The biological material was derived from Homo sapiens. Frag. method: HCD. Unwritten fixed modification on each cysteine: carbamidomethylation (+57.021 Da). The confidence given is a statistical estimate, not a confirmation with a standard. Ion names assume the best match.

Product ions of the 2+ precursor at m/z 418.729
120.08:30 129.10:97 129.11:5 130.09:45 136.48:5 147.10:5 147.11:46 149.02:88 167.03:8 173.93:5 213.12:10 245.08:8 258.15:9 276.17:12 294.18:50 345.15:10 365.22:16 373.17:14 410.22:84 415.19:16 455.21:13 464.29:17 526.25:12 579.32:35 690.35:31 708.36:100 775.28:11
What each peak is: immonium F = 120.08, y1-18 = 129.10, y1-17 = 130.09, y1 = 147.11, int. ED = 245.08, b2 = 258.15, y2-18 = 276.17, y2 = 294.18, y3 = 365.22, b3 = 373.17, precursor-17^2 = 410.22, int. EDVA = 415.19, b4-17 = 455.21, y4 = 464.29, b5-17 = 526.25, y5 = 579.32, b6 = 690.35, y6 = 708.36
Possible peptides:
1) KEDVAFK (prob. 0.99)
Modified residues: none | Monoisotopic mass: 835.4440 Da | Intensity explained: 81% | Bond coverage: 6 of 6 | Species: Homo sapiens | Measured neutral mass: 835.443 Da